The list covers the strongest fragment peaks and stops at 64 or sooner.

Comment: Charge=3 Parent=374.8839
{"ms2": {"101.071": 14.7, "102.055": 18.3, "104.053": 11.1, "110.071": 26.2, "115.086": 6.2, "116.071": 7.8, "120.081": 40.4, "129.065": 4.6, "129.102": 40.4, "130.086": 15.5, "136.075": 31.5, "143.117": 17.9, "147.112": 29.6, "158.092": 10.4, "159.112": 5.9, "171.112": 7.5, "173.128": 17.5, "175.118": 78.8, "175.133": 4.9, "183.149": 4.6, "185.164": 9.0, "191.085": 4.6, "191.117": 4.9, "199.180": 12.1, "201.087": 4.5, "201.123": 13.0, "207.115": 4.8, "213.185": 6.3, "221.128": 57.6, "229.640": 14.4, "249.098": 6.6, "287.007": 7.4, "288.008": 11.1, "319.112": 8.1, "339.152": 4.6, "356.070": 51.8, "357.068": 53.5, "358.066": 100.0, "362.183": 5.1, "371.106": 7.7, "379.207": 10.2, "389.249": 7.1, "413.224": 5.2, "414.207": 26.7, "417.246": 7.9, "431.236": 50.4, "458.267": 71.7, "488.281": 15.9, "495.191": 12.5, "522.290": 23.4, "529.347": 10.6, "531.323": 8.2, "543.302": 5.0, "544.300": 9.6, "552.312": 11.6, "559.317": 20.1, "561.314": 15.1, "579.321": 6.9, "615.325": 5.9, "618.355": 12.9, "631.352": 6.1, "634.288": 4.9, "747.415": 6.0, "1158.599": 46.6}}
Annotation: 175.12 y1; 431.24 y3; 631.35 y5; 379.21 b3; 579.32 b5; 158.09 y1-NH3; 413.22 y3-H2O; 414.21 y3-NH3; 249.10 b2-NH3; 362.18 b3-NH3; 561.31 b5-H2O; 101.07 a1; 110.07 imm. H
Suggested sequence: QHLLSLQQR
Reliability: 99%
Mods: none
Molecular formula: C48H83N17O14
Theoretical neutral mass: 1121.6305 Da
Backbone bonds with an ion: 5 of 8
Source protein: YLP motif-containing protein 1 (YLPM1, P49750)
Residues: 300-308
Residues whose order the peaks leave open: Q1-L3

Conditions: Sample organism: Homo sapiens. The sample was digested using trypsin. MS used: Q Exactive. These are deconvoluted peaks, so an ion of higher charge, the precursor included, can appear at its 1+ m/z.